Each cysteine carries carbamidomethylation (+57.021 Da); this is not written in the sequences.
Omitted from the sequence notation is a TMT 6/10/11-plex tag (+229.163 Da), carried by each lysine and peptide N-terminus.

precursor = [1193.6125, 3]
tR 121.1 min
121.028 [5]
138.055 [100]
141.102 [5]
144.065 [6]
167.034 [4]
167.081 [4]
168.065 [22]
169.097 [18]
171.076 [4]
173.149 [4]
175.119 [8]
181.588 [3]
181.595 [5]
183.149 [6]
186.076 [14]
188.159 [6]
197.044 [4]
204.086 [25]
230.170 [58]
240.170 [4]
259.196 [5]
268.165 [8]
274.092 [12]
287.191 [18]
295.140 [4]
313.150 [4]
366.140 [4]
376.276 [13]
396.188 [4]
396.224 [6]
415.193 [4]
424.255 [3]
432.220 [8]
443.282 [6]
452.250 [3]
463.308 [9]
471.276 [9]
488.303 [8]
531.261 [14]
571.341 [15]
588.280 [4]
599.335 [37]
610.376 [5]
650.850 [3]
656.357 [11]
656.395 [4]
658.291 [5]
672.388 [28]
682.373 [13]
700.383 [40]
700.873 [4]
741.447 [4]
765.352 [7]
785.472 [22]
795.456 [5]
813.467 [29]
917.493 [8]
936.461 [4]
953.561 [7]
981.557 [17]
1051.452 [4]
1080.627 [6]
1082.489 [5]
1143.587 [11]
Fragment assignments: intact tag at 230.170; b5 at 700.383; b4 at 599.335; b6 at 813.467; a5 at 672.388; a6 at 785.472; b1 at 287.191; b8 at 981.557; a4 at 571.341; y1 at 376.276; b5-H2O at 682.373; y8 at 1143.587; b3 at 471.276; y2 at 463.308; PAV internal at 268.165; y6 at 917.493; a8 at 953.561; a3 at 443.282; b9 at 1080.627; PAVQ internal at 396.224; b6-H2O at 795.456; a1 at 259.196; y3 at 610.376; y10(2+) at 700.873; PSQ-H2O internal at 295.140; PSQ internal at 313.150; PSGPI internal at 452.250
Putative IDs:
  GPSQTLPAVQPSGPINM(ox)EETRPEGSYFSK: 0.90
Theoretical neutral mass: 3577.8128 Da | Matched intensity: 52% | Cleavages seen: 13 of 28 | Observed mass: 3577.816 Da

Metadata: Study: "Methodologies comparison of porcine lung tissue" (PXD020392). The sample under study is from Sus scrofa domesticus. The sample: material: lung tissue; tmt mix: control and hydrogen sulfide inhalation lung samples; fraction: fraction 4. The protease used was trypsin. Instrument = Orbitrap Fusion Lumos; fragmentation = HCD.